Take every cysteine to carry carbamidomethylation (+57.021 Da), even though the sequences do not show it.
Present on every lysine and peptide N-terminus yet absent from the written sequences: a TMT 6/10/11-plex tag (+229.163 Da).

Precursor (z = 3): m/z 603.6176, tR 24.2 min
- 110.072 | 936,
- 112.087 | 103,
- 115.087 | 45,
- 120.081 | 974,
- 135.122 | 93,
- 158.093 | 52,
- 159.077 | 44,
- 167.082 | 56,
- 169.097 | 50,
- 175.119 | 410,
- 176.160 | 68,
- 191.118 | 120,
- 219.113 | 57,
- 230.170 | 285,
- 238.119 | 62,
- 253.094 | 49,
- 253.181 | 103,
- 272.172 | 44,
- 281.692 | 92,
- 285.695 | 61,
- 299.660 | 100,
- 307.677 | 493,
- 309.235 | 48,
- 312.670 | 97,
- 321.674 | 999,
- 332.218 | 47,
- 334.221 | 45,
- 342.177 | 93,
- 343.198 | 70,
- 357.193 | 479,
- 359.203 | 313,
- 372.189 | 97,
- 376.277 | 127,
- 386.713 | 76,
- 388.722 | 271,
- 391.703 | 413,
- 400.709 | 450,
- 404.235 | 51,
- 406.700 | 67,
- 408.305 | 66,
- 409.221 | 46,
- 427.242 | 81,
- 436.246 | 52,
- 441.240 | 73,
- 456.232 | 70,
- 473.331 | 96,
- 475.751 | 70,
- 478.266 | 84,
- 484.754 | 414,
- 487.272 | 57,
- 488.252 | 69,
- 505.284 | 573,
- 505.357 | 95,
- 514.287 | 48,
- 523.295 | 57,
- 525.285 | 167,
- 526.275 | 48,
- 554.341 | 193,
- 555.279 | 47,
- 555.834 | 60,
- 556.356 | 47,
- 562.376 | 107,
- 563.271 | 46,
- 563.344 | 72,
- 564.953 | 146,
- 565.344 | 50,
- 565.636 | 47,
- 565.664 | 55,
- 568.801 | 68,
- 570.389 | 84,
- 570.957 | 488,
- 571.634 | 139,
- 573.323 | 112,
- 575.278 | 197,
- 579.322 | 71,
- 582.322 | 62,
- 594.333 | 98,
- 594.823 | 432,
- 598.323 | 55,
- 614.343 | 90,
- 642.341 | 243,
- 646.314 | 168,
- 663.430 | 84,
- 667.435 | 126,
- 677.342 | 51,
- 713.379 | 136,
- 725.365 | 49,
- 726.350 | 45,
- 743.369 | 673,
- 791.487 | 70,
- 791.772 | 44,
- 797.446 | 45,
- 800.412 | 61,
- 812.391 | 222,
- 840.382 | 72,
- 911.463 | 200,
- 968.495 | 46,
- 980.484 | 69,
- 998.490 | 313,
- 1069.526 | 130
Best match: SSTHASVS(ph)PASEPSR (0.99)
Modified residues: phosphorylation on S8 | Calculated monoisotopic mass: 1807.8305 Da | Bond coverage: 11 of 14 | Protein: Zinc finger CCCH-type antiviral protein 1 (Zc3hav1, Q3UPF5) | Precursor neutral mass: 1807.831 Da | Residues the ladder does not order: S1-S2, V7-S8, P13-S14
What each peak is: imm H (110.072), imm R-NH3 (112.087), y1-NH3+ (158.093), int AS (159.077), int PA (169.097), y1+ (175.119), intact tag (230.170), b4-H2O++ (312.670), b4++ (321.674), y3-NH3+ (342.177), b5++ (357.193), y3+ (359.203), y7++ (372.189), b6-H2O++ (391.703), b6++ (400.709), b2+ (404.235), y8-H3PO4++ (406.700), b7-H2O++ (441.240), y9-H3PO4++ (456.232), b8-H3PO4++ (484.754), b3-H2O+ (487.272), y4+ (488.252), b3+ (505.284), b10-H3PO4++ (568.801), precursor-H3PO4+++ (570.957), y5+ (575.278), a4+ (614.343), b4+ (642.341), y6+ (646.314), b5+ (713.379), y7-H2O+ (725.365), y7+ (743.369), b6+ (800.412), y8-H3PO4+ (812.391), y9-H3PO4+ (911.463), b8-H3PO4+ (968.495), y10-H3PO4+ (998.490), y11-H3PO4+ (1069.526)

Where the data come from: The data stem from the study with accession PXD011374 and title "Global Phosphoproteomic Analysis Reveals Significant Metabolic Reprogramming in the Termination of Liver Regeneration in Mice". Origin (species): Mus musculus. Conditions of this sample: material: liver; extract: phosphopeptides (IMAC enrichment). Peptides were generated by digestion with trypsin. MS instrument: Q Exactive Plus | fragmentation: HCD.